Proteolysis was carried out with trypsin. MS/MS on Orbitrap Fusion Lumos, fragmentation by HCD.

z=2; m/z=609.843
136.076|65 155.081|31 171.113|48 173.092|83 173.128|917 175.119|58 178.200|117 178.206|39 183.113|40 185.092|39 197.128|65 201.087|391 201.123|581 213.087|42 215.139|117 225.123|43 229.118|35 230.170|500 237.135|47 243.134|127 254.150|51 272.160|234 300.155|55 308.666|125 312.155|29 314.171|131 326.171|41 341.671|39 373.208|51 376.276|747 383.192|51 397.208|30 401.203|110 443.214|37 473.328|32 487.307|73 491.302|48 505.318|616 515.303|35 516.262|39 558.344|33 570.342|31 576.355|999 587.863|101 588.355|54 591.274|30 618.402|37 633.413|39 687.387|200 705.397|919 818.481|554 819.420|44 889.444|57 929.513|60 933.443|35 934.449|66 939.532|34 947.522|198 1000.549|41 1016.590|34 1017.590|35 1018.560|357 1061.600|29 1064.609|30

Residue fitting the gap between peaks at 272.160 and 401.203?
The difference is 129.043, which corresponds to glutamate (E), residue mass 129.043.

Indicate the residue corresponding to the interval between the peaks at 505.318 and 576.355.
The difference is 71.037, which corresponds to alanine (A), residue mass 71.037.

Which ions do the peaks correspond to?
171.113 internal VA, 173.092 internal AE-CO, 173.128 a2, 183.113 b2-H2O, 201.087 internal AE, 201.123 b2, 215.139 internal EL-CO, 225.123 internal EL-H2O, 230.170 cleaved tag, 243.134 internal EL, 254.150 b3-H2O, 272.160 b3, 300.155 internal VAE, 314.171 internal AEL, 373.208 a4, 376.276 y1, 383.192 b4-H2O, 401.203 b4, 443.214 internal AELE, 487.307 y2-H2O, 505.318 y2, 558.344 y3-H2O, 576.355 y3, 687.387 y4-H2O, 705.397 y4, 818.481 y5, 929.513 y6-H2O, 947.522 y6, 1000.549 y7-H2O, 1018.560 y7

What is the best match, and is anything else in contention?
TVAELEAEK(tmt)
Confidence in the match: confident

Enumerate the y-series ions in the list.
y1, y2, y3, y4, y5, y6 and y7.

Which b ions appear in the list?
b2, b3 and b4.